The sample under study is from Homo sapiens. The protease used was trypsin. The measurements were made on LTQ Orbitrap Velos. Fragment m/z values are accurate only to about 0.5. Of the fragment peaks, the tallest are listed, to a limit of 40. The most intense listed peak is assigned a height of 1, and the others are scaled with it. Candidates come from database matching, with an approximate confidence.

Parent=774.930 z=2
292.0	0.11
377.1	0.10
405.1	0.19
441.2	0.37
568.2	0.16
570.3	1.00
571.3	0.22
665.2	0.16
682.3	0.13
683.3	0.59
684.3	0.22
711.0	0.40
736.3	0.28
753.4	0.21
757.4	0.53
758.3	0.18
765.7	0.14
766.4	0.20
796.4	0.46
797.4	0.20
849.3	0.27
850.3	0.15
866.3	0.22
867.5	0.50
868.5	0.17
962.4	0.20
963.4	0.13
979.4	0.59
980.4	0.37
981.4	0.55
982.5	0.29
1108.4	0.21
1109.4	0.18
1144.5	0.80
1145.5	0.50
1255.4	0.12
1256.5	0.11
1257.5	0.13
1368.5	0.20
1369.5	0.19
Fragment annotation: 441.2 y3 +FIR(+6.02), 570.3 y4 +E, 683.3 y5 +I, 796.4 y6 +L, 867.5 y7 +A, 981.4 y8 +N, 1144.5 y9 +Y, 1257.5 y10 +I, 711.0 y11 2+ +Y, 292.0 b3 +GAY, 405.1 b4 +I, 568.2 b5 +Y, 682.3 b6 +N, 753.4 b7 +A, 866.3 b8 +L, 979.4 b9 +I, 1108.4 b10 +E, 1255.4 b11 +F, 1368.5 b12 +I, 665.2 b6-NH3, 736.3 b7-NH3, 849.3 b8-NH3, 962.4 b9-NH3, 377.1 a4, 765.7 p-H2O 2+, 571.3 y4 isotope, 684.3 y5 isotope, 797.4 y6 isotope, 850.3 b8-NH3 isotope, 868.5 y7 isotope, 963.4 b9-NH3 isotope, 980.4 b9 isotope, 982.5 y8 isotope, 1109.4 b10 isotope, 1145.5 y9 isotope, 1256.5 b11 isotope, 1369.5 b12 isotope
Potential peptides:
#1 GAYIYNALIEFIR(+6.02) | 0.99
Chemical formula: C68[13C]6H111N17O19
Theoretical neutral mass: 1547.8443 Da
Protein's organism: Homo sapiens